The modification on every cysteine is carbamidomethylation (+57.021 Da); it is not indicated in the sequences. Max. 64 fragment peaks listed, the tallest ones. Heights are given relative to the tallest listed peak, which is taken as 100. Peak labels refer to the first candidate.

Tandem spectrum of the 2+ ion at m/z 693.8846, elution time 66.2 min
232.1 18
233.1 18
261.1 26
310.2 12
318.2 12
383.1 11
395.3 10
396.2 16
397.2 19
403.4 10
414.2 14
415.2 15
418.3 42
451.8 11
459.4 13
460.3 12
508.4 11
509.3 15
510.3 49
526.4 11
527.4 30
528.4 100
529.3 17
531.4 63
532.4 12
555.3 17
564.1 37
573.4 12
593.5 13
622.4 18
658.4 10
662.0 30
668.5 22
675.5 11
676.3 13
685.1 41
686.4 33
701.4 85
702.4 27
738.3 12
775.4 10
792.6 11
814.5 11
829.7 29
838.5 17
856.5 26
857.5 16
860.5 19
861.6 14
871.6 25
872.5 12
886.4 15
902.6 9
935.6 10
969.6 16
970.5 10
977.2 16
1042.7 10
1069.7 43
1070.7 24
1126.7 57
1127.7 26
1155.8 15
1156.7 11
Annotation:
y(2): 232.1
b(2): 261.1
b(3): 318.2
b(4)-H2O: 397.2
b(4): 415.2
y(3): 418.3
y(4): 531.4
y(4) 13C: 532.4
b(6)-H2O: 555.3
y(11)^2: 564.1
b(6): 573.4
a(7): 658.4
b(7)-H2O: 668.5
precursor-H2O^2: 685.1
b(7): 686.4
y(6): 701.4
y(6) 13C: 702.4
y(7): 814.5
b(9)-H2O: 838.5
b(9): 856.5
b(9) 13C: 857.5
y(8): 871.6
y(8) 13C: 872.5
b(10): 969.6
b(10) 13C: 970.5
y(10): 1069.7
y(10) 13C: 1070.7
y(11): 1126.7
y(11) 13C: 1127.7
b(11): 1155.8
b(11) 13C: 1156.7
Hits: {"M[+15.9949]LGPTGIGILWGR": "99%"}
Modified residues: oxidation on M1; Elemental formula: C63H103N17O16S; Monoisotopic mass: 1385.7489 Da; Explained intensity: 57%; Backbone bonds with an ion: 9 of 12; Precursor neutral mass: 1385.755 Da; Order not shown by the fragments: M1-L2, G8-I9, G12-R13

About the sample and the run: The sample was obtained from Cutibacterium granulosum DSM 20700. Proteolysis: trypsin. Fragmentation was carried out by CID, with Orbitrap Fusion Lumos as the instrument. Fragments were measured at unit resolution, so match them within 0.5 m/z.